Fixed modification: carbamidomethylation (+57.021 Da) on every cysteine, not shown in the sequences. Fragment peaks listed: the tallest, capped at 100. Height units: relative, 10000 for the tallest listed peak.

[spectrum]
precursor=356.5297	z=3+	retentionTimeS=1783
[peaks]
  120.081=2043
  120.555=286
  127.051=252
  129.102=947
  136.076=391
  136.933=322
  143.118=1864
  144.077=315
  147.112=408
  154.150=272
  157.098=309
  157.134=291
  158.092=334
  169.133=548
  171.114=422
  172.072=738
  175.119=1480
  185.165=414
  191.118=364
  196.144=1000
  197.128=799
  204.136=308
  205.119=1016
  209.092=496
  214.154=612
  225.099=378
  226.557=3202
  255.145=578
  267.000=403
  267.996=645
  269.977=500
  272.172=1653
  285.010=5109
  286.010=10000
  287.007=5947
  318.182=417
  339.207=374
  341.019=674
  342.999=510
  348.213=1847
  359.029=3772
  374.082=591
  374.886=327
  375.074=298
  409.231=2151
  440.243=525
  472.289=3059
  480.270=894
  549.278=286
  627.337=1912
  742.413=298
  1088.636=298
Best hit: NGVGIFAPHR
Assignment confidence: very likely
Calculated mass: 1066.5672 Da; Explained intensity: 18%; Backbone bonds with an ion: 5 of 9
Ions assigned: 120.081 is immonium F; 144.077 is a2; 158.092 is y1-NH3; 172.072 is b2; 175.119 is y1; 205.119 is y3^2; 409.231 is y3; 440.243 is y8-NH3^2; 480.270 is y4; 627.337 is y5

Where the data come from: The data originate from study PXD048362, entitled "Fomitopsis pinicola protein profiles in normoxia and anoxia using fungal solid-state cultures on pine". Species of origin: Fomitopsis pinicola. Digest: trypsin. Data acquired on Orbitrap Exploris 480.